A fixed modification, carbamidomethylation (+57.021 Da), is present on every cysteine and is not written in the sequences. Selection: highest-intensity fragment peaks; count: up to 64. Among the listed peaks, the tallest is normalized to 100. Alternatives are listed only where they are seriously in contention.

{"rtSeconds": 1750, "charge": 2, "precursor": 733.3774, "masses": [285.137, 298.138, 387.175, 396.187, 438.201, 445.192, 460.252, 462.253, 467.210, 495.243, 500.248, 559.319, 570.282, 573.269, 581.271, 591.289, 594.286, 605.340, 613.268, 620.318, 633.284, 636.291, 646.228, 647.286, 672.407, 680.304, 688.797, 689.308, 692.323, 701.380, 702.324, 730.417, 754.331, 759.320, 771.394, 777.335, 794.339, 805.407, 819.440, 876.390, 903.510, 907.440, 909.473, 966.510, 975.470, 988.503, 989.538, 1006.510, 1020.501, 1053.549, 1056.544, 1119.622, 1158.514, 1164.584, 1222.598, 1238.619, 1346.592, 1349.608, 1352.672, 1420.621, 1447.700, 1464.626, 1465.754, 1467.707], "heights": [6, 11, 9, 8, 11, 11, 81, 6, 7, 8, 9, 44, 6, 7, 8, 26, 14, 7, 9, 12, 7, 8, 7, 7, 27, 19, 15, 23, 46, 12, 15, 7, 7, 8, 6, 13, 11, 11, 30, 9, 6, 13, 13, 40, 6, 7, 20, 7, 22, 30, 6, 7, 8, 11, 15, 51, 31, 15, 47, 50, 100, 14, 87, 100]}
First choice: INGQSFM(ox)IVGQQK (high, 99%)
Mods: oxidation on M7
Calculated mass: 1464.7395 Da
Precursor error: +0.5 ppm
Explained intensity: 42%
Protein match: Acetyl-coenzyme A carboxylase carboxyl transferase subunit alpha (accA, A5FNY7)
Organism: Flavobacterium johnsoniae
Neutral mass: 1464.740 Da
Order not fixed by the main ion series: G3-Q4, G10-K13
Fragment matches:
- b4-NH3, 396.187
- y4, 460.252
- b5, 500.248
- y5, 559.319
- y6, 672.407
- precursor-CH4SO²⁺, 701.380
- b7-NH3, 777.335
- b7, 794.339
- y7, 819.440
- b8, 907.440
- y8, 966.510
- b9-H2O, 988.503
- y9-CH4SO, 989.538
- b9, 1006.510
- y9, 1053.549
- y10-NH3, 1164.584
- y11, 1238.619
- y12, 1352.672
- precursor, 1465.754

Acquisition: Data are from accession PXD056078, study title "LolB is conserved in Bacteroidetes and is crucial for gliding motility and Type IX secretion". Origin (species): Flavobacterium johnsoniae. Proteolytic enzyme: trypsin. Spectra from timsTOF Pro.